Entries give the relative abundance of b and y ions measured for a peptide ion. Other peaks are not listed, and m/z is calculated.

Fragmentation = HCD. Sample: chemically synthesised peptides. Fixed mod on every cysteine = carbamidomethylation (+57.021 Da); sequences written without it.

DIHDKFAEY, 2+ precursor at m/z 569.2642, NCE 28
182.081	250	y1
229.118	40	b2
311.124	40	y2
366.177	170	b3
382.161	10	y3
414.206	40	b7^2+
455.209	999	y7^2+
478.727	290	b8^2+
481.204	80	b4
511.751	150	y8^2+
529.229	10	y4
609.299	60	b5
657.324	50	y5
756.367	70	b6
772.351	190	y6
827.405	150	b7
909.410	180	y7
956.447	150	b8

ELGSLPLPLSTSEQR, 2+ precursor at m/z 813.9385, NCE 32
175.119	20	y1
243.134	80	b2
300.155	30	b3
303.178	50	y2
387.187	110	b4
459.238	150	y8^2+
500.271	30	b5
515.780	10	y9^2+
519.252	20	y4
564.306	30	y10^2+
597.324	10	b6
620.300	30	y5
620.848	20	y11^2+
707.332	80	y6
820.416	20	y7
917.469	490	y8
1030.553	50	y9
1127.605	999	y10
1240.690	40	y11
1327.722	10	y12
1384.743	40	y13

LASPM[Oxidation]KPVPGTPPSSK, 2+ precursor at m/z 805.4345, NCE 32
147.113	30	y1
185.128	110	b2
234.145	80	y2
272.160	40	b3
321.177	20	y3
418.230	160	y4
515.282	999	y5
547.814	50	y11^2+
616.330	50	y6
621.332	20	y12^2+
644.344	40	b6
669.858	519	y13^2+
713.374	210	y14^2+
748.893	30	y15^2+
770.404	689	y8
840.465	100	b8
869.473	20	y9
966.525	549	y10
1094.620	110	y11
1095.587	200	b11
1338.709	30	y13
1425.741	30	y14